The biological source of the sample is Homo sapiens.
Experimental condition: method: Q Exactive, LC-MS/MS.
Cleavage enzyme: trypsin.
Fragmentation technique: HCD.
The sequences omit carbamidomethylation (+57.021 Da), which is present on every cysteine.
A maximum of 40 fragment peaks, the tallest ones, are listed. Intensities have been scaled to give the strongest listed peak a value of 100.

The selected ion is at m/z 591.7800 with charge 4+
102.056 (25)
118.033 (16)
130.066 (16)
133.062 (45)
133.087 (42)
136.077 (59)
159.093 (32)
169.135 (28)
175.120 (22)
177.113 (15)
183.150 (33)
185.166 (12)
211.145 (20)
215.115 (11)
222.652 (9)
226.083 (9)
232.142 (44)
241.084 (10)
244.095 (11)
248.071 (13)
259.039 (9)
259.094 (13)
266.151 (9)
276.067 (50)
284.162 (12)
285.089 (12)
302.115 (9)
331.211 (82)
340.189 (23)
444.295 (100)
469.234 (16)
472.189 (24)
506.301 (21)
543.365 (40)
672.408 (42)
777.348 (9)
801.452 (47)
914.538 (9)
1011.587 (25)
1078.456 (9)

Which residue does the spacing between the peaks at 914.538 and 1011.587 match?
That is a gap of 97.049, so it matches proline (P) (residue mass 97.053).

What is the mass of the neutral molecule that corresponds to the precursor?
2363.091 Da, where the mass equals 4 times (m/z − 1.00728).

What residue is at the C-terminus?
Arginine, i.e. R.

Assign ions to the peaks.
444.295 is y4, 331.211 is y3, 136.077 is imm. Y, 276.067 is b2, 801.452 is y7, 232.142 is y2, 672.408 is y6, 543.365 is y5, 183.150 is internal-PL-CO, 159.093 is imm. W, 102.056 is imm. E, 1011.587 is y9, 472.189 is b4, 340.189 is internal-PLE, 175.120 is y1, 506.301 is y9++, 211.145 is internal-PL, 469.234 is internal-PLEE, 259.094 is internal-EE, 248.071 is a2, 284.162 is internal-PVS, 244.095 is internal-NE, 215.115 is y2-NH3, 241.084 is internal-EE-H2O, 222.652 is y4++, 266.151 is internal-PVS-H2O, 226.083 is internal-NE-H2O, 914.538 is y8, 302.115 is internal-WD

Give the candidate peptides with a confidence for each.
DCPVSSYNEWDPLEEVIVGR - firm

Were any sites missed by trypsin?
Missed sites: 0.